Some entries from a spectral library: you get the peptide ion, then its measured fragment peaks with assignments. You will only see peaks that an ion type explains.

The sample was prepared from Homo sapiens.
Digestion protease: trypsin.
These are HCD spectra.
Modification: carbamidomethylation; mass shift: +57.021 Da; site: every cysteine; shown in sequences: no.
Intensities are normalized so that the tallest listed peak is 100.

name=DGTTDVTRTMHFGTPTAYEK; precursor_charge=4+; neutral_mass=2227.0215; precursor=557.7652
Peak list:
102.06 ... 21 <Imm-E>; 110.07 ... 94 <Imm-H>; 120.08 ... 98 <Imm-F>; 129.10 ... 54 <y(1)-18>; 130.09 ... 42 <y(1)-17>; 136.08 ... 81 <Imm-Y>; 145.06 ... 43 <a(2)>; 147.11 ... 61 <y(1)>; 173.06 ... 36 <b(2)>; 201.12 ... 16 <int. VT>;
256.09 ... 14 <b(3)-18>; 258.15 ... 31 <y(2)-18>; 276.16 ... 24 <y(2)>; 354.68 ... 63 <y(6)^2>; 421.21 ... 16 <y(3)-18>; 439.22 ... 29 <y(3)>; 510.26 ... 40 <y(4)>; 580.29 ... 15 <y(15)^3>; 599.27 ... 20 <b(11)-18^2>; 611.30 ... 30 <y(5)>;
618.64 ... 22 <y(16)^3>; 652.32 ... 54 <y(17)^3>; 686.00 ... 35 <y(18)^3>; 708.36 ... 100 <y(6)>; 846.40 ... 17 <b(8)>; 848.42 ... 13 <y(8)-18>; 866.43 ... 45 <y(8)>; 927.44 ... 18 <y(16)^2>; 1013.50 ... 24 <y(9)>
Reliability: 0.99